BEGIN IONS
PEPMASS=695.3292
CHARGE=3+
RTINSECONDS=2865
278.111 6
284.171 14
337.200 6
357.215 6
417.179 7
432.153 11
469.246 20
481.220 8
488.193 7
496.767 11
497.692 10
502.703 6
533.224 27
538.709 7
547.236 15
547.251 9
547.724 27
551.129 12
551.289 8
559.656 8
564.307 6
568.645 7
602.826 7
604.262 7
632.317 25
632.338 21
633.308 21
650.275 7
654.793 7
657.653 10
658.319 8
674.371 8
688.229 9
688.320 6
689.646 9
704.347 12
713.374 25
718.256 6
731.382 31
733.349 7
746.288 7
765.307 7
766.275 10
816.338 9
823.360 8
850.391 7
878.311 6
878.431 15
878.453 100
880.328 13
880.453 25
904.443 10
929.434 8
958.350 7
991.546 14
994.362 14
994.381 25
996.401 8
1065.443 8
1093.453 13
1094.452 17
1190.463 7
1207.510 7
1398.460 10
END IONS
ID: NYKDEDDNVIFVYNAHK (0.99)
Mods: none
Elemental formula: C93H134N24O31
Bonds covered: 11 of 16
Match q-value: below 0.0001
Protein match: Uncharacterized protein (SAMN05444388_105106, A0A1M7BTM5)
Location: 31-47
Species: Flavobacterium johnsoniae
Peak labels: y7 (878.453), y6 (731.382), y5 (632.317), b8 (994.381), y4 (469.246), b9 13C (1094.452), b9 2+ (547.236), y8 (991.546), y2 (284.171), b7 (880.328), b9 (1093.453), b7-NH3 2+ (432.153), b8 2+ (497.692), precursor-NH3 3+ (689.646), a9 (1065.443), b5 (650.275), b6 (765.307), y10 2+ (602.826), b9-NH3 2+ (538.709), y3-H2O (337.200), b2 (278.111)

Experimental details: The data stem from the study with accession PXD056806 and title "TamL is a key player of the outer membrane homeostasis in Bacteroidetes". Species sampled: Flavobacterium johnsoniae. Experimental condition: medium: CYE medium. Proteolysis: trypsin. Run on timsTOF Pro.